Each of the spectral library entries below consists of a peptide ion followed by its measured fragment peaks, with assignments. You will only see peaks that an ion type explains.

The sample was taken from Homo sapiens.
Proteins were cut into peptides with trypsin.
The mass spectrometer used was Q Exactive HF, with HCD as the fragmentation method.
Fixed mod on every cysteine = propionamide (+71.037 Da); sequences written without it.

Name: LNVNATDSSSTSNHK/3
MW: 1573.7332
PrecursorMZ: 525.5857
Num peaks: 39
110.072 38 imm(H)
129.103 72 y1-H2O
130.087 19 y1-NH3
147.113 38 y1
155.080 8 internal AT-H2O
158.092 29 internal NA-CO
173.093 11 internal AT
186.087 19 internal NA
186.124 32 internal NV-CO
200.139 15 a2
211.108 26 b2-NH3
214.118 37 internal NV
217.080 8 internal TD
228.135 100 b2
266.159 8 y2-H2O
284.172 18 y2
287.134 7 internal NAT
327.201 10 b3
328.158 7 y6-H2O²⁺
424.197 11 y8²⁺
485.251 18 y4
523.234 7 y10-H2O²⁺
532.236 24 y10²⁺
567.756 29 y11²⁺
586.297 26 y5
615.764 10 y12-H2O²⁺
616.263 16 y12-NH3²⁺
624.777 22 y12²⁺
656.294 7 y6-NH3
673.329 39 y6
742.342 7 y7-H2O
760.360 37 y7
847.392 52 y8
962.418 62 y9
1045.453 11 y10-H2O
1046.443 7 y10-NH3
1063.466 52 y10
1134.509 19 y11
1248.536 14 y12
Probability: 0.99

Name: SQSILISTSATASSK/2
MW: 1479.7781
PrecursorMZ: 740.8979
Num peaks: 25
129.103 57 y1-H2O
130.087 14 y1-NH3
147.113 29 y1
198.087 9 b2-H2O
199.071 8 b2-NH3
216.098 68 b2
226.118 12 internal ATA-H2O
244.130 8 internal ATA
285.120 54 b3-H2O
303.131 32 b3
314.208 13 internal SIL
321.179 12 y3
392.215 10 y4
398.204 33 b4-H2O
416.213 11 b4
493.267 12 y5
511.290 16 b5-H2O
651.331 17 y7
734.361 32 y8-H2O
752.380 18 y8
839.412 100 y9
934.481 10 y10-H2O
952.494 72 y10
1178.665 16 y12
1265.698 36 y13
Probability: 0.99

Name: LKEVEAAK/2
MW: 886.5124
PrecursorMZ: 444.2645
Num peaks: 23
72.082 16 imm(V)
84.045 3 imm(E-H2O)
84.081 20 imm(K-NH3)
86.097 36 imm(L/I)
102.055 2 imm(E)
129.102 100 y1-H2O
130.086 8 y1-NH3
147.113 17 y1
200.139 2 y2-H2O
201.123 5 y2-NH3
218.150 7 y2
242.187 7 b2
289.188 6 y3
371.231 2 b3
379.209 10 y7-NH3²⁺
387.724 20 y7²⁺
418.232 6 y4
435.260 3 precursor-H2O²⁺
517.300 7 y5
628.329 6 y6-H2O
646.342 41 y6
741.412 2 b7
774.446 7 y7
Probability: 0.99

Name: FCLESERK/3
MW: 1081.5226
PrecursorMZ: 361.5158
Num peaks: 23
84.045 5 imm(E-H2O)
84.081 20 imm(K-NH3)
86.097 100 imm(L/I)
102.055 5 imm(E)
112.087 3 imm(R-NH3)
120.081 92 imm(F)
129.102 17 y1-H2O
130.087 8 y1-NH3
147.113 16 y1
215.140 6 internal LE-CO
243.135 2 internal LE
294.127 4 a2
303.214 3 y2
315.664 3 y5-H2O²⁺
322.122 4 b2
381.212 5 y6²⁺
432.258 3 y3
459.721 3 y7-NH3²⁺
468.236 12 y7²⁺
519.289 18 y4
630.322 5 y5-H2O
648.331 22 y5
761.419 5 y6
Probability: 0.99

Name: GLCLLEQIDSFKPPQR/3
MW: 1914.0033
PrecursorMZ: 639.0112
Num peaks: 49
143.118 42 a2
171.113 7 b2
175.119 10 y1
199.181 7 internal LL-CO
201.124 2 internal ID-CO
214.155 3 internal QI-CO
215.140 3 internal LE-CO
227.175 6 internal LL
229.117 3 internal ID
240.099 6 internal EQ-H2O
242.150 3 internal QI
243.135 7 internal LE
258.110 8 internal EQ
260.143 30 internal LC-CO
276.170 2 internal FK
288.138 16 internal LC
317.163 2 a3
345.161 21 b3
353.180 2 internal LEQ-H2O
371.192 12 internal LEQ
400.230 7 y3
401.224 9 internal LCL
430.246 5 y7²⁺
480.259 5 y4-NH3
484.278 4 internal LLEQ
487.759 5 y8²⁺
497.284 100 y4
530.262 2 internal CLLE
544.300 7 y9²⁺
599.324 7 y10-H2O²⁺
599.820 11 y10-NH3²⁺
608.328 10 y10²⁺
625.379 15 y5
663.845 7 y11-H2O²⁺
664.344 7 y11-H2O²⁺ iso1
672.849 20 y11²⁺
729.391 33 y12²⁺
772.448 8 y6
785.933 16 y13²⁺
859.479 27 y7
872.956 8 y14²⁺
873.460 11 y14²⁺ iso1
956.488 2 y8-H2O
974.505 44 y8
1087.590 20 y9
1198.628 2 y10-NH3
1215.642 11 y10
1344.699 9 y11
1457.788 4 y12
Probability: 0.99

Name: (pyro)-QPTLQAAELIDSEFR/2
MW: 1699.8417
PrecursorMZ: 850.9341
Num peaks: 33
120.081 49 imm(F)
175.119 29 y1
187.144 24 internal TL-CO
197.128 6 internal TL-H2O
201.123 6 internal ID-CO
215.140 19 internal TL
229.118 7 internal ID
242.150 11 internal LQ
282.145 8 a3
292.131 10 b3-H2O
310.140 36 b3
322.189 19 y2
343.198 9 internal TLQ
395.230 41 a4
405.213 12 b4-H2O
423.224 34 b4
440.251 10 internal PTLQ
538.262 36 y4
551.284 29 b5
605.292 7 b6-NH3
622.321 52 b6
653.288 39 y5
693.355 10 b7
766.374 31 y6
822.404 7 b8
879.456 41 y7
990.486 8 y8-H2O
1008.497 48 y8
1079.538 73 y9
1150.576 100 y10
1260.625 6 y11-H2O
1261.603 15 y11-NH3
1278.632 33 y11
Probability: 0.99